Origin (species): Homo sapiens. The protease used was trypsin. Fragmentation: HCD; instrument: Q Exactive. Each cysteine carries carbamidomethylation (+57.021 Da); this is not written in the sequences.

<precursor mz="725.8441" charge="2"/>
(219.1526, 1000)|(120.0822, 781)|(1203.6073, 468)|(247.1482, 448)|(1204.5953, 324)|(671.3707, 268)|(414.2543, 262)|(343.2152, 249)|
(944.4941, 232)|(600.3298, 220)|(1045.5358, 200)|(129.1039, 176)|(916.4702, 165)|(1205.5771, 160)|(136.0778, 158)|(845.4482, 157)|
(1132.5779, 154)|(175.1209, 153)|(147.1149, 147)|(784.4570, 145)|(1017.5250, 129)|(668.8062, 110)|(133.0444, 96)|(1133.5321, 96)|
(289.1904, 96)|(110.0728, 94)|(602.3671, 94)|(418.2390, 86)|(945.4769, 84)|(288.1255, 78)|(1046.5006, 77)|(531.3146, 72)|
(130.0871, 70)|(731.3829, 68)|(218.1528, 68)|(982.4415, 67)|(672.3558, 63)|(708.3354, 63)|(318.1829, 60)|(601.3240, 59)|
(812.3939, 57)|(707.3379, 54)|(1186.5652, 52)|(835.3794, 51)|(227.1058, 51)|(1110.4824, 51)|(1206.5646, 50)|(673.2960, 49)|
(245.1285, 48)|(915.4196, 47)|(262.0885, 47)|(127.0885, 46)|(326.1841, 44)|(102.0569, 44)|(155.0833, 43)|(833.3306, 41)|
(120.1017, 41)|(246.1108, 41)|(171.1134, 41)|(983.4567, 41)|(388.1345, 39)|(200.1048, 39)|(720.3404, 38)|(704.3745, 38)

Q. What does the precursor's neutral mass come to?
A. (m/z − 1.00728) × 2 = 1449.674 Da.

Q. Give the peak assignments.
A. y1+ +R = 175.1209; y3+ +PA = 343.2152; y4+ +A = 414.2543; y5+ +W = 600.3298; y6+ +A = 671.3707; y7+ +L = 784.4570; y8+ +C = 944.4941; y9+ +T = 1045.5358; y10+ +C = 1205.5771; b3+ +SGT = 246.1108; y3-NH3+ = 326.1841; b4-H2O+ = 388.1345; b8-H2O+ = 833.3306; Imm-C(cam) = 133.0444

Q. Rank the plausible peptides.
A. SGTCTCLAWAPAR [0.99]

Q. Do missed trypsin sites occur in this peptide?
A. No missed sites.